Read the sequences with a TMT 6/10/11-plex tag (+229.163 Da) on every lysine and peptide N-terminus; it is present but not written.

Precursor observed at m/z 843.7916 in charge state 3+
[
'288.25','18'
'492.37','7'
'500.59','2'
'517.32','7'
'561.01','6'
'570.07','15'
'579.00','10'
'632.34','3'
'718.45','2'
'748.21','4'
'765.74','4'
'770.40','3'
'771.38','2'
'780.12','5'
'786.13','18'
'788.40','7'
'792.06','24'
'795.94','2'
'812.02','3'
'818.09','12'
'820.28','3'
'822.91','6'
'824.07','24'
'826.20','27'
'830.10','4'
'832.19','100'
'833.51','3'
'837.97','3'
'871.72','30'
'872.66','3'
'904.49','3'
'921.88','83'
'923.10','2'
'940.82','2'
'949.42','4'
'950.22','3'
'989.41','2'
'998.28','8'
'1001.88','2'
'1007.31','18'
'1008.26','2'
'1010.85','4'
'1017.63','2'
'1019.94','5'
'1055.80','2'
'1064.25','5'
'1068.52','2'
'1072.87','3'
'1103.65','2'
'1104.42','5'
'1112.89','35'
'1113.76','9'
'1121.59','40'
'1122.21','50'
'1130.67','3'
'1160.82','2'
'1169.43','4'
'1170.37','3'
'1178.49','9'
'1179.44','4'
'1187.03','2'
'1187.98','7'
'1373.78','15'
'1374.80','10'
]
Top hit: FDLLWLIQDRPDRDNDLR
Estimated probability: 0.99
Calculated monoisotopic mass: 2528.3339 Da | Precursor mass error: +7.5 ppm | Matched intensity: 37% | Bonds covered: 12 of 17 | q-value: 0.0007 | Organism: Homo sapiens
Ion assignments:
- 288.25: y2
- 492.37: b2
- 517.32: y4
- 570.07: y9-18(2+)
- 579.00: y9(2+)
- 632.34: y5
- 718.45: b4
- 770.40: y6-18
- 786.13: b17(3+)
- 788.40: y6
- 871.72: b12(2+)
- 904.49: b5
- 1007.31: b14(2+)
- 1017.63: b6
- 1064.25: b15(2+)
- 1112.89: b16-18(2+)
- 1121.59: b16(2+)
- 1130.67: b7
- 1178.49: b17(2+)
- 1373.78: b9
- 1374.80: b9 13C

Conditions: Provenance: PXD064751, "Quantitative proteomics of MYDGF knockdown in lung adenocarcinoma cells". Species of origin: Homo sapiens. The study examines which biological processes MYDGF regulates in lung cells, following its identification as a candidate regulator in EGFR wild-type lung adenocarcinoma. Cells from a normal lung fibroblast line, an EGFR wild-type and an EGFR-mutant adenocarcinoma line were treated with control or MYDGF siRNA and compared by TMT 6-plex proteomics. All six runs are strong cation exchange fractions of one pooled TMT mix. Digestion was done with trypsin. The mass spectrometer used was Orbitrap Fusion Lumos, with CID as the fragmentation method. The fragment scans are low resolution (about ±0.5 m/z).